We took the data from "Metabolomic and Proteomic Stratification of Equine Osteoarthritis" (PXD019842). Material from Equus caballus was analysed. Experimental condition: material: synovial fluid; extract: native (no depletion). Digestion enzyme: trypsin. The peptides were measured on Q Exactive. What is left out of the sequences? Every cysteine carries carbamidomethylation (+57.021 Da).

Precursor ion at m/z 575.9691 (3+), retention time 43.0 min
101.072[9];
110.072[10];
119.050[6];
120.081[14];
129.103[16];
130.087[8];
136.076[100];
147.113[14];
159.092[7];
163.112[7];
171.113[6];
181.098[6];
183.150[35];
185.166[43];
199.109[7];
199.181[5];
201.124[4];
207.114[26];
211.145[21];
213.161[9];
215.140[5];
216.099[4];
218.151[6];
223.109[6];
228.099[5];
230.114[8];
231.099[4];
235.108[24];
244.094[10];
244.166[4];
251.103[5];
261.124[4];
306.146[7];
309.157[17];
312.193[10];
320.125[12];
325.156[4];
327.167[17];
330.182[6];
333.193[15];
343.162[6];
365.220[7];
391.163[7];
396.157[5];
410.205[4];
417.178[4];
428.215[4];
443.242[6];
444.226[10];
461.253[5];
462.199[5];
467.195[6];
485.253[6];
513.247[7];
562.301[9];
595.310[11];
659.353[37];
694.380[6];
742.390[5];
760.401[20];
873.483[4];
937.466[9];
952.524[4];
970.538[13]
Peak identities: 147.11 [y1+], 333.19 [y2+], 461.25 [y3+], 562.30 [y4+], 659.35 [y5+], 330.18 [y5++], 760.40 [y6+], 873.48 [y7+], 970.54 [y8+], 235.11 [b2+], 306.15 [b3+], 129.10 [y1-H2O+], 130.09 [y1-NH3+], 443.24 [y3-H2O+], 444.23 [y3-NH3+], 742.39 [y6-H2O+], 952.52 [y8-H2O+], 462.20 [b5-H2O+], 207.11 [a2+], 171.11 [int TP-CO], 181.10 [int TP-H2O], 183.15 [int LP-CO], 199.11 [int TP], 211.15 [int LP], 215.14 [int LT], 223.11 [int SY-CO], 230.11 [int TQ], 251.10 [int SY], 309.16 [int PTQ-H2O], 312.19 [int PLT], 327.17 [int PTQ], 428.22 [int TPTQ], 513.25 [int PTQW], 101.07 [imm. Q], 136.08 [imm. Y], 159.09 [imm. W]
Peptide candidates:
#1 YAASSYLPLTPTQWK (prob. 99%)
Mods: none
Elemental formula: C82H120N18O23
Precursor error: +4.7 ppm
Matched intensity: 69%
Bonds covered: 10 of 14
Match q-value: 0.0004
Source protein: Immmunoglobulin lambda light chain variable region (IGL, A0A0A1E487)
Protein's organism: Equus caballus
Neutral mass: 1724.885 Da